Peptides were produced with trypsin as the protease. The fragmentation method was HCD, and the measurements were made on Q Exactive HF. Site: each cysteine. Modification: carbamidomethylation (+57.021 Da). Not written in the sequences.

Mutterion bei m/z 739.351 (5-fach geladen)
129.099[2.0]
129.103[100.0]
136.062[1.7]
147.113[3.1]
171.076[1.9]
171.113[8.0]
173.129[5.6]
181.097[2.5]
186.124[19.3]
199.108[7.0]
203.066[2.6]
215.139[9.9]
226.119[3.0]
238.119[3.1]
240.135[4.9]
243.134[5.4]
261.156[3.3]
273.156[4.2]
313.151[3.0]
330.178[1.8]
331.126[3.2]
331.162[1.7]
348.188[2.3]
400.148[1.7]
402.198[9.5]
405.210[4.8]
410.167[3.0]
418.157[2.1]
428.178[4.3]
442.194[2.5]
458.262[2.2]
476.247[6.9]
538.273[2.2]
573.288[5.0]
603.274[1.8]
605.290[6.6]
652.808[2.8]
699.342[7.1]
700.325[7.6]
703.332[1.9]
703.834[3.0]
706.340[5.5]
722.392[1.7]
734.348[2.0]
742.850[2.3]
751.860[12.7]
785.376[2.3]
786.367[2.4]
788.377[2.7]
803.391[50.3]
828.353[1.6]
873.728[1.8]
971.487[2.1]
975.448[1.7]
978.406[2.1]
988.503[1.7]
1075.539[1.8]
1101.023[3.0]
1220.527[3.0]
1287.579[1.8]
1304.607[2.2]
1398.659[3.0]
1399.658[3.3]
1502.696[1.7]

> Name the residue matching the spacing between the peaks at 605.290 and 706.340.
gap=101.050; residue=threonine (T); residue mass=101.048

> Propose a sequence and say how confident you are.
LEKSDQSSTEDSGKPTGGNSGKPTGGDSGKPTEAGSNK
Confidence: very high
Next best: -

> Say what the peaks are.
y1-18 at 129.10, y8 at 803.39, internal GK at 186.12, y16(2+) at 751.86, a2 at 215.14, y8(2+) at 402.20, internal PT-28 at 171.11, internal PT at 199.11, y5 at 476.25, y6 at 605.29, y7 at 706.34, b2 at 243.13, b5 at 573.29, y4 at 405.21, internal PTGGD at 428.18, internal SGK at 273.16, y2 at 261.16, internal SDQ at 331.13, y1 at 147.11, internal PTGG at 313.15, y24(2+) at 1101.02, b11 at 1220.53, y15(2+) iso1 at 703.83, y14(2+) at 652.81, b7 at 788.38, internal SD at 203.07, internal PT-18 at 181.10, y8-17 at 786.37, y16-18(2+) at 742.85, y3 at 348.19, y8-18 at 785.38, y14 at 1304.61, y11(2+) at 538.27, b4 at 458.26, internal SDQS at 418.16, y10-17 at 971.49, y24(3+) at 734.35, y15(2+) at 703.33, y14-17 at 1287.58, y3-18 at 330.18, y11 at 1075.54, y10 at 988.50, y16 at 1502.70, y3-17 at 331.16

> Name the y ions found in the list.
y1, y2, y3, y4, y5, y6, y7, y8, y10, y11, y14, y15, y16 and y24.